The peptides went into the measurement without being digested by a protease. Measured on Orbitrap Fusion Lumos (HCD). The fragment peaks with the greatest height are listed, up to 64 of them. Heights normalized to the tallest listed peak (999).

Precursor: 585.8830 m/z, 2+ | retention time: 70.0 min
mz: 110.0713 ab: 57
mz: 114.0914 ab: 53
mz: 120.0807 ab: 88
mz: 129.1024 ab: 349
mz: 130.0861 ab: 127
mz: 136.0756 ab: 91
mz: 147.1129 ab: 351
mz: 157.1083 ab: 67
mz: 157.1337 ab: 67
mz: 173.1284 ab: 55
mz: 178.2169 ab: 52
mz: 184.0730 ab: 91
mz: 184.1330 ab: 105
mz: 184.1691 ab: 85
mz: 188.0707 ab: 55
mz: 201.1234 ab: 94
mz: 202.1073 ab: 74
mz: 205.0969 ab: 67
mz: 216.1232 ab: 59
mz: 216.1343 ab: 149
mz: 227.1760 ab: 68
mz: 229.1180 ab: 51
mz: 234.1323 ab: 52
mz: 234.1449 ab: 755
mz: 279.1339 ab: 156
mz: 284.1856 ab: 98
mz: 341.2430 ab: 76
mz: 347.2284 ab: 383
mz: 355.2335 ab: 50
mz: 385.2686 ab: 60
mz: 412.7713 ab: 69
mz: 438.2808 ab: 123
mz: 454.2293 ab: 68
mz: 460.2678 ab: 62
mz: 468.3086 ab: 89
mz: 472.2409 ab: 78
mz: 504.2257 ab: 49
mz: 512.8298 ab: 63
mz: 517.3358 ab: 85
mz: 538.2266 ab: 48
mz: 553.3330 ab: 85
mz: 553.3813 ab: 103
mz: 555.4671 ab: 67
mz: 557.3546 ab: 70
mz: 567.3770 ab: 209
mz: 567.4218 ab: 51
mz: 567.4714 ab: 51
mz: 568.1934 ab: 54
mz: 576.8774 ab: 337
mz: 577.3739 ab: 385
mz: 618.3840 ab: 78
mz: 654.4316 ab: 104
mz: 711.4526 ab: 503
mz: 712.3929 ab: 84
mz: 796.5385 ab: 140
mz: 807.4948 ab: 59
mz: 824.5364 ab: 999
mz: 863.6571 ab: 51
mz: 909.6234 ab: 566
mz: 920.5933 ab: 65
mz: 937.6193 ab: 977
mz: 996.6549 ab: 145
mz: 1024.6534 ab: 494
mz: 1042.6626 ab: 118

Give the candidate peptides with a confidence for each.
- RLLGLTGLLSK | secure, 99%

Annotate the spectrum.
129.1024 y1-18
130.0861 y1-17
147.1129 y1
173.1284 int(LS-28)
201.1234 int(LS)
216.1343 y2-18
227.1760 int(LL)
234.1449 y2
347.2284 y3
412.7713 b8^2+
512.8298 b10^2+
517.3358 y5
553.3813 b5
576.8774 precursor-18^2+
577.3739 precursor-17^2+
618.3840 y6
654.4316 b6
711.4526 b7
796.5385 a8
824.5364 b8
909.6234 a9
920.5933 b9-17
937.6193 b9
996.6549 y10-18
1024.6534 b10

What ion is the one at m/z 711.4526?
m/z 711.4526 is labelled b7, which refers to the first 7 residues (RLLGLTG), charge 1+.

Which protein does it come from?
Signal-regulatory protein delta (SIRPD, Q9H106), residues 187 to 197.